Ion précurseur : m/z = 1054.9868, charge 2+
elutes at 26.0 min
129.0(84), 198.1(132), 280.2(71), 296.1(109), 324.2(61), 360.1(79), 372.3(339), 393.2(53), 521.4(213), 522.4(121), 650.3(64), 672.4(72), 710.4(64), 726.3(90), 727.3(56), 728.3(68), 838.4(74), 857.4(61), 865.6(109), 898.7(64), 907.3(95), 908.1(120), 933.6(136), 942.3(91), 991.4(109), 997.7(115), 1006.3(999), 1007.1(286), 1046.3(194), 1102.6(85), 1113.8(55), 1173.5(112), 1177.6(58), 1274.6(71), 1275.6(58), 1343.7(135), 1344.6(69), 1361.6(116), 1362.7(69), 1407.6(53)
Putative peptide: KS(+79.97)PLIESTANMENNQPQK
Certainty: 95%
PTMs: phosphorylation on S2
Chemical formula: C84H142N25O34PS
Mass error: -0.9 ppm
Backbone bonds with an ion: 10 of 17
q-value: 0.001
From protein: Protein phosphatase 1 regulatory subunit 12A (Ppp1r12a, Q9DBR7)
Location: 298-315
Stretches of unproven order: L4-E6, N10-M11, N13-Q15, P16-K18
Peak identities: {"372.3": "y3 +PQK", "728.3": "y6 +NNQ", "857.4": "y7 +E", "1102.6": "y9 +NM", "1173.5": "y10 +A", "1274.6": "y11 +T", "1361.6": "y12 +S", "907.3": "y16^2", "991.4": "y17^2 +S(+79.97)", "296.1": "b2 +KS(+79.97)", "393.2": "b3 +P", "129.0": "y1-H2O", "710.4": "y6-H2O", "1343.7": "y12-H2O", "672.4": "y12-H2O^2", "198.1": "b2-H3PO4", "521.4": "b5-H3PO4", "650.3": "b6-H3PO4", "838.4": "b8-H3PO4", "1006.3": "parent-H3PO4^2", "1046.3": "parent-H2O^2", "1275.6": "y11 isotope", "1362.7": "y12 isotope"}

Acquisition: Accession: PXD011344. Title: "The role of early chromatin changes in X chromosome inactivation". Derived from Mus musculus. Sample conditions: strain: TX1072 female embryonic stem cell line or derived clone; material: embryonic stem cell nuclear extract; extract: anti-FLAG immunoprecipitation, on-bead digest. Cleavage enzyme: trypsin. Tandem mass spectra were obtained on Orbitrap Fusion by means of HCD fragmentation. Fragment tolerance: 0.5 m/z.